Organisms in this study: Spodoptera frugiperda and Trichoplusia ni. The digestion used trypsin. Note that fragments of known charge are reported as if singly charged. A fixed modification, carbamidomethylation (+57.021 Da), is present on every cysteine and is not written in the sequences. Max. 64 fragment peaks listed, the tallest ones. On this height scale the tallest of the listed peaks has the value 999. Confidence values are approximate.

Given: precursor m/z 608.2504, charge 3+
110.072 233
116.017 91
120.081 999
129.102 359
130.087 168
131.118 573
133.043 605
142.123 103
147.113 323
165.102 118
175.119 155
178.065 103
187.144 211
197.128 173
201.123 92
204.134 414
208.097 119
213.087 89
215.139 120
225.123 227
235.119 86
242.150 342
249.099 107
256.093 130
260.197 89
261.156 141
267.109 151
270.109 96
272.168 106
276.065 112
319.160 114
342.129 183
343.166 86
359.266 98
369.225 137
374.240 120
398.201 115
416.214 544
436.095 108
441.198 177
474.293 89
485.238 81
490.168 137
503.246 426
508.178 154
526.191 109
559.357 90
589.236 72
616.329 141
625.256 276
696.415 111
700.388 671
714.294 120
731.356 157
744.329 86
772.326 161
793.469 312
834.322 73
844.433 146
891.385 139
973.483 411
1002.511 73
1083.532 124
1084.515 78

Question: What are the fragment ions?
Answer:
- y1 +K, 147.113
- y2 +G, 204.134
- y3 +D, 319.160
- y4 +P, 416.214
- y5 +S, 503.246
- y6 +I, 616.329
- y7 +D, 731.356
- y8 +C, 891.385
- b2 +EH, 267.109
- b5 +N(deam)GS, 526.191
- b6 +V, 625.256
- b7 +F, 772.326
- y1-H2O, 129.102
- y1-NH3, 130.087
- y4-H2O, 398.201
- y5-H2O, 485.238
- b2-H2O, 249.099
- b5-H2O, 508.178
- a7, 744.329
- int(PDG), 270.109
- int(CCD), 436.095
- imm H, 110.072
- imm F, 120.081
- imm C(cam), 133.043

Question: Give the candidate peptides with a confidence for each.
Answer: EHN(deam)GSVFCCDISPDGK (0.95)